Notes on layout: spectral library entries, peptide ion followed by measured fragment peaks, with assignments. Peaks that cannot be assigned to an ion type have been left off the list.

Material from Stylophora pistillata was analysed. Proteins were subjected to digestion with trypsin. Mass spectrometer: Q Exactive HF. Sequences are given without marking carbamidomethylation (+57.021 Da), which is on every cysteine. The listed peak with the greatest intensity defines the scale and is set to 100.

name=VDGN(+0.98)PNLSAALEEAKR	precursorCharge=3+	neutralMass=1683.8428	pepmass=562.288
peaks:
175.119 23 <y1>
187.108 7 <a2>
201.123 6 <LS internal>
212.103 29 <PN internal>
215.103 11 <b2>
288.083 19 <DGN(+0.98) internal>
325.187 11 <PNL internal>
387.150 13 <b4>
598.247 7 <b6>
640.852 8 <y12-H2O++>
641.345 13 <y12-NH3++>
649.857 100 <y12++>
707.369 11 <y13++>
735.881 8 <y14++>
793.395 34 <y15++>
887.496 28 <y8>
974.527 64 <y9>
1087.611 20 <y10>
1201.655 13 <y11>
Confidence: 99%

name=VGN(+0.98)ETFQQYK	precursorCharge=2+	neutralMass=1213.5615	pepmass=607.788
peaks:
120.081 6 <immonium F>
129.102 34 <a2>
130.086 10 <y1-NH3>
147.113 33 <y1>
157.097 42 <b2>
173.056 7 <GN(+0.98) internal>
217.081 7 <N(+0.98)E-CO internal>
245.077 27 <N(+0.98)E internal>
257.125 7 <QQ internal>
272.124 43 <b3>
276.135 11 <FQ internal>
310.176 12 <y2>
348.671 7 <y5-NH3++>
420.223 13 <y3-H2O>
421.207 12 <y3-NH3>
438.234 28 <y3>
548.281 11 <y4-H2O>
549.269 11 <y4-NH3>
566.293 11 <y4>
713.361 38 <y5>
814.411 58 <y6>
943.452 13 <y7>
1058.479 28 <y8>
1097.488 10 <y9-H2O>
1115.501 100 <y9>
Confidence: 99%